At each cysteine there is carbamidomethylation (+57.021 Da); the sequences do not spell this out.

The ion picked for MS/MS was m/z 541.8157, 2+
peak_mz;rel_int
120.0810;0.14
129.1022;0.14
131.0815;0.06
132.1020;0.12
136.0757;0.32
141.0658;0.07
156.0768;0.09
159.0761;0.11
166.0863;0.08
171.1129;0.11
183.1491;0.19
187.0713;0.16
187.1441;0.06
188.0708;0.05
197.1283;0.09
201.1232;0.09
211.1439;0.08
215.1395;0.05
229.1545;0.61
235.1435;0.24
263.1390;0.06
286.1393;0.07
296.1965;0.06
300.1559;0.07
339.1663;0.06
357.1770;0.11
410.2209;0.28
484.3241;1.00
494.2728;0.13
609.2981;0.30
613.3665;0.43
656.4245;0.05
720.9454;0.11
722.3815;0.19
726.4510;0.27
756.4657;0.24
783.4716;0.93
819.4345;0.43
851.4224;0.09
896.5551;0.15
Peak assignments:
132.1020,y1
484.3241,y4
613.3665,y5
726.4510,y6
783.4716,y7
896.5551,y8
187.0713,b2
300.1559,b3
357.1770,b4
339.1663,b4-H2O
159.0761,a2
171.1129,int. LG
286.1393,int. DLG
Best candidate: ADLGLEPRVL
Estimated confidence: 99%
Modifications: none
Calculated mass: 1081.6132 Da
Explained intensity: 46%
Bond coverage: 6 of 9
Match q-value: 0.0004
From protein: Probable ATP-dependent RNA helicase DDX28 (DDX28, Q9NUL7)
Protein positions: 129-138
Precursor neutral mass: 1081.617 Da
Residues whose order the peaks leave open: A1-D2, P7-V9

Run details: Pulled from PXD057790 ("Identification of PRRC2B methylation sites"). Sample from Homo sapiens. Experimental condition: strain: HEK 293T; extract: chymotrypsin digest. The proteins had been digested by chymotrypsin. Which instrument and fragmentation? Q Exactive and HCD.